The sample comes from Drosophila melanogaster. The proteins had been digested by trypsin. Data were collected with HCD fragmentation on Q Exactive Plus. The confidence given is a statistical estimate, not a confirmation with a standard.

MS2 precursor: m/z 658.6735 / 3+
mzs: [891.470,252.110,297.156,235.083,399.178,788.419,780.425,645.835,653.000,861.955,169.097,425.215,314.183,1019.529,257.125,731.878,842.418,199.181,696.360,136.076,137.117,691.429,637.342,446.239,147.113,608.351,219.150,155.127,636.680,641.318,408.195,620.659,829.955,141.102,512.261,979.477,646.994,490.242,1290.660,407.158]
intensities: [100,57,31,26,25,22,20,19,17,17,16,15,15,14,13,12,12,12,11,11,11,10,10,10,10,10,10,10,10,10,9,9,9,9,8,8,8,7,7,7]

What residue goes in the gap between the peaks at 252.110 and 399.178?
A gap of 147.068 fits phenylalanine (F), residue mass 147.068.

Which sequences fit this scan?
1) NHFLATPTLHSM[+15.9949]PSPATK[+8.0142] | confident

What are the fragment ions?
137.12 [y1-H2O]; 141.10 [int PA-CO]; 155.13 [y1]; 169.10 [int PA]; 235.08 [b2-NH3]; 252.11 [b2]; 399.18 [b3]; 490.24 [y9²⁺]; 512.26 [b4]; 608.35 [y6]; 620.66 [y17³⁺]; 637.34 [precursor-CH4SO³⁺]; 645.84 [y12²⁺]; 653.00 [precursor-NH3³⁺]; 696.36 [y13²⁺]; 731.88 [y14²⁺]; 788.42 [y15²⁺]; 829.96 [y16-CH4SO²⁺]; 842.42 [y8]; 861.96 [y16²⁺]; 979.48 [y9]; 1290.66 [y12]